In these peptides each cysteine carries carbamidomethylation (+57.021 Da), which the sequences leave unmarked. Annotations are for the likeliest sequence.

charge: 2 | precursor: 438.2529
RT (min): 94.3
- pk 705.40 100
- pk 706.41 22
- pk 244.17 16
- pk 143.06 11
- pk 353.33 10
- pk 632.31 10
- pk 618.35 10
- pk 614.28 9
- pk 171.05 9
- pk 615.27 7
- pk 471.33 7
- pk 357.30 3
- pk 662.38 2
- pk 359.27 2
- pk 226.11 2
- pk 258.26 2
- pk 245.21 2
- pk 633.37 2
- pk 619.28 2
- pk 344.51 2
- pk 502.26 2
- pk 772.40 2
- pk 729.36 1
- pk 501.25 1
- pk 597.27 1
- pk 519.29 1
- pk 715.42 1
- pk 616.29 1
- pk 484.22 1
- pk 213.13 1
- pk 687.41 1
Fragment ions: 244.17 (y2); 357.30 (y3); 471.33 (y4); 618.35 (y5); 705.40 (y6); 353.33 (y6²⁺); 171.05 (b2); 258.26 (b3); 519.29 (b5); 632.31 (b6); 729.36 (b7); 226.11 (y2-H2O); 614.28 (b6-H2O); 143.06 (a2); 619.28 (y5 isotope); 633.37 (b6 isotope); 706.41 (y6 isotope)
Ranking:
#1 GISFNLPK (prob. 50%)
#2 GISFNIPK (prob. 50%)
Leucine and isoleucine cannot be told apart here.
Observed mass: 874.491 Da

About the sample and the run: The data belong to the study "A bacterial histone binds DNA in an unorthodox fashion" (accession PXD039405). Whole cell extracts or sucrose-gradient fractions digested with LysC/trypsin (iST PreOmics kit); nano-LC C18 with DMSO/formic acid gradients; data-dependent positive mode on Q Exactive (HCD) or LTQ Orbitrap Velos (CID); MaxQuant label-free quantification. The proteins were cleaved with trypsin. Fragmentation method: CID. The fragment scans are low resolution (about ±0.5 m/z).